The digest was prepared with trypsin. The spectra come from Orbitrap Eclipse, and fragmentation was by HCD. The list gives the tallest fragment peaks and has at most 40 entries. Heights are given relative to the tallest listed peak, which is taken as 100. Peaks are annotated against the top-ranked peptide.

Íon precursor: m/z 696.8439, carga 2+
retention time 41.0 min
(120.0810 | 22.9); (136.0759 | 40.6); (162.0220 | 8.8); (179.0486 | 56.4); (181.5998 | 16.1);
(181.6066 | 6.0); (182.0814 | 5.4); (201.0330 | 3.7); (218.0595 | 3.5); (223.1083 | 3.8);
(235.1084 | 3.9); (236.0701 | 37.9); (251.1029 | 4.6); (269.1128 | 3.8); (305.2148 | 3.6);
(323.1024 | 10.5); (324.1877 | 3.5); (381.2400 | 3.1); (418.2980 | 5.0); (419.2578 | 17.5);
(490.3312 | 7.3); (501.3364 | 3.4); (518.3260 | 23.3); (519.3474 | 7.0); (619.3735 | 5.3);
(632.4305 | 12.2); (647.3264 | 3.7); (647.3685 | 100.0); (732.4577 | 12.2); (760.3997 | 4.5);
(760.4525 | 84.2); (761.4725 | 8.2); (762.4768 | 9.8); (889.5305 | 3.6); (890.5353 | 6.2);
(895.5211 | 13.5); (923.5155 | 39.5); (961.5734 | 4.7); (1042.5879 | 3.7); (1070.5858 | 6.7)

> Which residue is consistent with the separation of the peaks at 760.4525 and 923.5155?
They sit 163.0630 apart, and that matches tyrosine (Y) (residue mass 163.0633).

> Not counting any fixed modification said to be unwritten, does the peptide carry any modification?
Yes, namely a TMTpro tag on the N-terminus and carbamidomethylation on C9.

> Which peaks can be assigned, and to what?
mz,ion
647.3685,b3
760.4525,b4
179.0486,y1
136.0759,imm. Y
923.5155,b5
236.0701,y2
518.3260,b2
120.0810,imm. F
419.2578,b1
895.5211,a5
732.4577,a4
323.1024,y3
490.3312,a2
1070.5858,b6
619.3735,a3
235.1084,FS internal
1042.5879,a6
305.2148,whole tag
218.0595,y2-H2O

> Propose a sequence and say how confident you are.
(tmtpro)-NVELYFSGC(cam)
Estimated confidence: high, 99%